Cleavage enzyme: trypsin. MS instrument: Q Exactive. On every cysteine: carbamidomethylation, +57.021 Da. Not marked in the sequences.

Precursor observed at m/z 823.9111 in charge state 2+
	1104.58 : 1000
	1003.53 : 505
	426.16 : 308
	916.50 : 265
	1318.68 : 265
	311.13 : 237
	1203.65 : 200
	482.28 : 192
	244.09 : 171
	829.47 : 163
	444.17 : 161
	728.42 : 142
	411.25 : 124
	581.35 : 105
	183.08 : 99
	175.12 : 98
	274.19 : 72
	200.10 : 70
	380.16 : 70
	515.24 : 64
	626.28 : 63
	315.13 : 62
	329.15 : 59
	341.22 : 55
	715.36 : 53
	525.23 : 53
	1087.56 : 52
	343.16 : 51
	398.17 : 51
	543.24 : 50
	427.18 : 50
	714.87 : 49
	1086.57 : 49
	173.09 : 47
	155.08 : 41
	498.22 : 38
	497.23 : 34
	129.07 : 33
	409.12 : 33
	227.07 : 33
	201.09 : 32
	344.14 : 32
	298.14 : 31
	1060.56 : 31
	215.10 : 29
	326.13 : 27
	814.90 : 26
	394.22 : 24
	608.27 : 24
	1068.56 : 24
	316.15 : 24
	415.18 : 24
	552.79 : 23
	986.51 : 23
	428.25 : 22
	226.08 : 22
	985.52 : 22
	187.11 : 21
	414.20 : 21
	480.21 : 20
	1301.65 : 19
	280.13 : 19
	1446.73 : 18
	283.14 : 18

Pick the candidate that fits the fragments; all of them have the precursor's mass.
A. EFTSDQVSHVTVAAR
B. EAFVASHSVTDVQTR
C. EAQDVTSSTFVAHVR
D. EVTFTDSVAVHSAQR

C, i.e. EAQDVTSSTFVAHVR.

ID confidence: 99%
Matched peaks: 173.09 a2; 175.12 y1; 183.08 b2-H2O; 187.11 int(DV-CO); 200.10 int(AQ); 201.09 b2; 215.10 int(DV); 244.09 int(QD); 274.19 y2; 298.14 int(DVT-H2O); 311.13 b3-H2O; 315.13 int(AQD); 316.15 int(DVT); 329.15 b3; 343.16 int(QDV); 394.22 y3-NH3; 411.25 y3; 414.20 int(AQDV); 426.16 b4-H2O; 444.17 b4; 482.28 y4; 515.24 a5; 525.23 b5-H2O; 543.24 b5; 552.79 y10^2; 581.35 y5; 626.28 b6-H2O; 714.87 y13-H2O^2; 715.36 y13-NH3^2; 728.42 y6; 814.90 parent-H2O^2; 829.47 y7; 916.50 y8; 985.52 y9-H2O; 986.51 y9-NH3; 1003.53 y9; 1086.57 y10-H2O; 1087.56 y10-NH3; 1104.58 y10; 1203.65 y11; 1301.65 y12-NH3; 1318.68 y12; 1446.73 y13